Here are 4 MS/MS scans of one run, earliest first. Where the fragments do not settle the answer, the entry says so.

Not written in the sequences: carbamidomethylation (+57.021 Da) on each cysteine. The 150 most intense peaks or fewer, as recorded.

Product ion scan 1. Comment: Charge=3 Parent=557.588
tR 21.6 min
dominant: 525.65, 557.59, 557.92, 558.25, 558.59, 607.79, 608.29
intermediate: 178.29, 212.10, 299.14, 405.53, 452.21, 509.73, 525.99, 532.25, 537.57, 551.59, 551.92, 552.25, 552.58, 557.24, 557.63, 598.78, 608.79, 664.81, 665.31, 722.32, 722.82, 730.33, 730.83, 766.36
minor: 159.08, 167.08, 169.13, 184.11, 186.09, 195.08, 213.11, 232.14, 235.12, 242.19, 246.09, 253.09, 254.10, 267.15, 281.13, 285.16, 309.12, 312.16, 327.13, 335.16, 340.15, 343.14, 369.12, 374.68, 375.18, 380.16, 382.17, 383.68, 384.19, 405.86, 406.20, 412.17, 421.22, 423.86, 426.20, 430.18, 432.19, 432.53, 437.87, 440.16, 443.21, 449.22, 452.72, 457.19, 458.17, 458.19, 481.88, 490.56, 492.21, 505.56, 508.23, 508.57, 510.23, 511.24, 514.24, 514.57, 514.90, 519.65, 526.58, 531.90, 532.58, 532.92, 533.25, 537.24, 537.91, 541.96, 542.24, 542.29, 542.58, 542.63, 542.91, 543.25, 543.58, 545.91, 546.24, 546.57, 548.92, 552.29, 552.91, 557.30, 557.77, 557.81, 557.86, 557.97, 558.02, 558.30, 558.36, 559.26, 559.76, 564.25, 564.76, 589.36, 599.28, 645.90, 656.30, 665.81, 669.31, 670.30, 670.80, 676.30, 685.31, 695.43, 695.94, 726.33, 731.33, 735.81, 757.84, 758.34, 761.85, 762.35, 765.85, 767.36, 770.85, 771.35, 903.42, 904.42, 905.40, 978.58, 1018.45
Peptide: GT[Dehydrated]AMNPVDHPHGGGEGR - 0.85
PTMs: dehydration on T2 | Calculated monoisotopic mass: 1669.7379 Da | Share of listed intensity explained: 47% | Cleavages seen: 11 of 16 | Order not shown by the fragments: G1-T2, G12-E15, G16-R17
Ions assigned: y12++ at 607.79; p+++ at 557.59; y12++ isotope at 608.29; p-NH3+++ isotope at 552.25; p-NH3+++ at 551.92; y8+ at 766.36; p-H2O+++ at 551.59; y13++ at 664.81; b3+ at 212.10; y12++ 2nd isotope at 608.79; p-NH3+++ 2nd isotope at 552.58; y9++ at 452.21; y14++ at 730.33; y12-H2O++ at 598.78; y6+ at 532.25; y13++ isotope at 665.31; y10++ at 509.73; y14++ isotope at 730.83; y2+ at 232.14; y8++ at 383.68; y11++ at 559.26; b5-NH3+ at 440.16; y8+ isotope at 767.36; y7+ at 669.31; int. PVD at 312.16; int. PVDH at 449.22; y14++ 2nd isotope at 731.33; a3+ at 184.11; b4+ at 343.14; y9-H2O++ at 443.21; y6-H2O+ at 514.24; y10++ isotope at 510.23; y13++ 2nd isotope at 665.81; y13-NH3++ at 656.30; y6+ isotope at 533.25; y8++ isotope at 384.19; y12-H2O++ isotope at 599.28; y8-H2O++ at 374.68; y9++ isotope at 452.72; y11++ isotope at 559.76; y10+ at 1018.45; y9+ at 903.42; int. HP at 235.12; b5+ at 457.19; y9+ isotope at 904.42; y7++ at 335.16; p-NH3+++ 3rd isotope at 552.91; y15++ at 765.85; y8-H2O++ isotope at 375.18; b9+ at 905.40; int. MN at 246.09; int. NPVD at 426.20; b3+ isotope at 213.11; int. DH at 253.09; b5+ isotope at 458.19

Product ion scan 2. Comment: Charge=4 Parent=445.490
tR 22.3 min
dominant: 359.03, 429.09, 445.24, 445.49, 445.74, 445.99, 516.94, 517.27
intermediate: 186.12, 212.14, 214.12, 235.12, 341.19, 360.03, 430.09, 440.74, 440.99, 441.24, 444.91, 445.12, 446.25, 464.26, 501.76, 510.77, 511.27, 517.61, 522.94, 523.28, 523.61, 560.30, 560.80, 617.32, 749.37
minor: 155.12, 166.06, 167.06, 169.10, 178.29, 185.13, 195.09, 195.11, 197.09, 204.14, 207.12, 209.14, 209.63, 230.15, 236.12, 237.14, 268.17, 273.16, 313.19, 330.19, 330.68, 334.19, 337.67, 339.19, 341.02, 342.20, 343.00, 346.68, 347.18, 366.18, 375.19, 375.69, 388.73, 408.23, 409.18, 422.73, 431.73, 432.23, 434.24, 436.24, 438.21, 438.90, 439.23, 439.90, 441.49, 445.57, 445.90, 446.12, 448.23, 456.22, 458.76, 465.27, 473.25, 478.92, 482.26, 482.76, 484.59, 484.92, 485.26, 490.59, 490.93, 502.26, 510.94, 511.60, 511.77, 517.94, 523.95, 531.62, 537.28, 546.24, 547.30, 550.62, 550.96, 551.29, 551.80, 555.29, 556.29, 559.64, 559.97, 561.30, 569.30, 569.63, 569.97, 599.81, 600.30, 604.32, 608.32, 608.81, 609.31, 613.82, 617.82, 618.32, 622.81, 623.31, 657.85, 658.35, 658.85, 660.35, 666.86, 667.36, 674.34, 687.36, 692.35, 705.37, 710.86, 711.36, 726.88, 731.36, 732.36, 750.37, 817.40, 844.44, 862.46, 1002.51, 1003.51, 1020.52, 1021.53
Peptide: TKPHVN[Ammonia-loss]VGTIGHVDHGK - 0.50
Ions assigned: p++++ at 445.49; p++++ isotope at 445.74; p++++ 2nd isotope at 445.99; y10++ at 510.77; y10++ isotope at 511.27; y11++ at 560.30; p-H2O++++ at 440.99; p-H2O++++ isotope at 441.24; y10-H2O++ at 501.76; y7+ at 749.37; y3+ at 341.19; y2-H2O+ at 186.12; b4+ at 464.26; y11++ isotope at 560.80; b2-H2O+ at 212.14; y5+ at 555.29; y11-H2O++ at 551.29; y7-H2O+ at 731.36; b2+ at 230.15; y7+ isotope at 750.37; y10-H2O++ isotope at 502.26; y7++ at 375.19; p-H2O++++ 2nd isotope at 441.49; y4+ at 456.22; y2+ at 204.14; y9++ at 482.26; y10+ at 1020.52; y5-H2O+ at 537.28; y6++ at 346.68; y8++ at 431.73; y10-H2O+ at 1002.51; y11++ 2nd isotope at 561.30; y6+ at 692.35; y6-H2O++ at 337.67; y13+++ at 439.23; y7-H2O++ at 366.18; y16+++ at 559.97; b14-NH3++ at 711.36; int. PHV at 334.19; b6++ at 330.68; y8++ isotope at 432.23; y6-H2O+ at 674.34; y11-H2O++ isotope at 551.80; y12-H2O++ isotope at 600.30; b6+ at 660.35; y4-H2O+ at 438.21; y7-H2O+ isotope at 732.36; y3+ isotope at 342.20; y5+ isotope at 556.29; b5-H2O++ at 273.16; y14++ at 726.88; y10++ 2nd isotope at 511.77; y10-H2O+ isotope at 1003.51; y8+ at 862.46; y10+ isotope at 1021.53; y8-H2O+ at 844.44; y9++ isotope at 482.76; int. GHVD at 409.18; b4+ isotope at 465.27; y8-H2O++ at 422.73; y9-H2O++ at 473.25; y12-H2O++ at 599.81; y6++ isotope at 347.18; y7++ isotope at 375.69; b12-NH3++ at 604.32

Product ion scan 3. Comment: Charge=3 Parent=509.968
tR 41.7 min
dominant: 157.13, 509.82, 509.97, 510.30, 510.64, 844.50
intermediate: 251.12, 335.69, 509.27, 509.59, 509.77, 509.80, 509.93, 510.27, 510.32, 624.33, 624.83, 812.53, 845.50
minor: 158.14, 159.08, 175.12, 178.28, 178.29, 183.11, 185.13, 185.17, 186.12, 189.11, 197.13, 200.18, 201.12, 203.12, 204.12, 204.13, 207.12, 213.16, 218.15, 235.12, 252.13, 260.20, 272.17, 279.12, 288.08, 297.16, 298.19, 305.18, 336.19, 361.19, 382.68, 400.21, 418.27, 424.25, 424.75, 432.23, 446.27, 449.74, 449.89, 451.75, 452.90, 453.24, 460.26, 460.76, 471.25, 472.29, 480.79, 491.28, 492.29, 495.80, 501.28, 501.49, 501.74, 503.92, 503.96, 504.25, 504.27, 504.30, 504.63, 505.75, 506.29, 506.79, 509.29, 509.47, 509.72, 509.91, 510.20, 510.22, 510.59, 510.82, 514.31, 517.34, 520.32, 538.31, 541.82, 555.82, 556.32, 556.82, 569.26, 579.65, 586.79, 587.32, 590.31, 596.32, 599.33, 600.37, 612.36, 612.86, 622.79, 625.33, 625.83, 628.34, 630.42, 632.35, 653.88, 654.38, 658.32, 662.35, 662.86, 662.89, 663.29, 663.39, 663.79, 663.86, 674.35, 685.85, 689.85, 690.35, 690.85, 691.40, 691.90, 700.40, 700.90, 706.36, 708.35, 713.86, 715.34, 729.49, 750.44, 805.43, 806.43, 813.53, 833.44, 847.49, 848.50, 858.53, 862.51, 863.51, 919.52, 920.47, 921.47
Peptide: IR[Methyl]RDDEVIVLTGK - 0.25 / IRR[Methyl]DDEVIVLTGK - 0.25 / IRRD[Methyl]DEVIVLTGK - 0.20 / IRRDD[Methyl]EVIVLTGK - 0.10
Ions assigned, assuming the first: p+++ at 509.97; b5++ at 335.69; b9++ at 555.82; b10++ at 612.36; b8++ at 506.29; b12++ at 691.40; b9++ isotope at 556.32; y2+ at 204.13; b10++ isotope at 612.86; y3+ at 305.18; b11-H2O++ at 653.88; p-H2O+++ at 503.96; p-H2O+++ isotope at 504.30; b6++ at 400.21; b5++ isotope at 336.19; b11++ isotope at 663.39; b12++ isotope at 691.90; p-H2O+++ 2nd isotope at 504.63; y8+ at 858.53; b7++ at 449.74; y4-NH3++ at 201.12; b11++ at 662.89; b4-NH3+ at 538.31; b11-H2O++ isotope at 654.38; y6+ at 630.42; y2-H2O+ at 186.12; y7+ at 729.49; y5+ at 517.34; b9++ 2nd isotope at 556.82; b8++ isotope at 506.79; y4+ at 418.27

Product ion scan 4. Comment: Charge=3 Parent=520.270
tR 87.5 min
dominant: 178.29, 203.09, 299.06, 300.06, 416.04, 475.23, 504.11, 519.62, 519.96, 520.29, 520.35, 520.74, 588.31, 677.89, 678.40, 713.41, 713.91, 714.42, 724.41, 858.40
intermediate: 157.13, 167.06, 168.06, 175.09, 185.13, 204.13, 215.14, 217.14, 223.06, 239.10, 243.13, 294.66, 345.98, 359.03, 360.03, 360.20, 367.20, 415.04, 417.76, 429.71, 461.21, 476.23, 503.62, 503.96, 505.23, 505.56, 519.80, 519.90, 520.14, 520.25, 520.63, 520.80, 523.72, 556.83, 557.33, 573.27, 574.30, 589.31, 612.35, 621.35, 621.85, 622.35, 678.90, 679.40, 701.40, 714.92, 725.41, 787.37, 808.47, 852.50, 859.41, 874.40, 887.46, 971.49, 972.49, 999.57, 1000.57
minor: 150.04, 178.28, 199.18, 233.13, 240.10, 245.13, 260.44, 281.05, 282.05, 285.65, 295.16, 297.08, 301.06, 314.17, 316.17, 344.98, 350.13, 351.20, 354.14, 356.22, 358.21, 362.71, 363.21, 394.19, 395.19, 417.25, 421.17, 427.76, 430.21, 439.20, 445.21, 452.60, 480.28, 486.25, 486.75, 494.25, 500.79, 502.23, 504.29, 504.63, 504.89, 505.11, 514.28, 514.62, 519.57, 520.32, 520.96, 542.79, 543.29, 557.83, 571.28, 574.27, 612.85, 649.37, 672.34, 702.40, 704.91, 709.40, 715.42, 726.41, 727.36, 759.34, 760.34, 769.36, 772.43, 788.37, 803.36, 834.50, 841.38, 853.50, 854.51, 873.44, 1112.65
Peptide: MLQEAVDALLDNGR[Methyl] - 0.80 / MLQEAVDALLD[Methyl]NGR - 0.05
Ions assigned, assuming the first: y5+ at 588.31; y4+ at 475.23; b8+ at 858.40; b7+ at 787.37; y3+ at 360.20; b9+ at 971.49; y5+ isotope at 589.31; y6+ at 701.40; b8+ isotope at 859.41; y5++ at 294.66; y4+ isotope at 476.23; b5+ at 573.27; y8+ at 887.46; b9+ isotope at 972.49; a2+ at 217.14; b4+ at 502.23; b6+ at 672.34; y7+ at 772.43; y6++ at 351.20; b7+ isotope at 788.37; y5-NH3+ at 571.28; y5++ isotope at 295.16; b2+ at 245.13; b5+ isotope at 574.27; y6+ isotope at 702.40; b8-NH3+ at 841.38; y5-H2O++ at 285.65; b7-H2O+ at 769.36

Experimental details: The analysed material came from Escherichia coli. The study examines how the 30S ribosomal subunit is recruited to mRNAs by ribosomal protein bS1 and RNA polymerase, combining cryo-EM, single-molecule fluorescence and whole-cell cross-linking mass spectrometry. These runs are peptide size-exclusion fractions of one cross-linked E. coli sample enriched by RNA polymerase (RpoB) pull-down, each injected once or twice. Whole-cell cross-linking of E. coli, RpoB pull-down, digestion, peptide size-exclusion chromatography fractionation; LC-MS/MS on Orbitrap Fusion Lumos. Experimental condition: fraction: peptide SEC fraction 11. Digestion was done with trypsin. Which instrument and fragmentation? Orbitrap Fusion Lumos and HCD.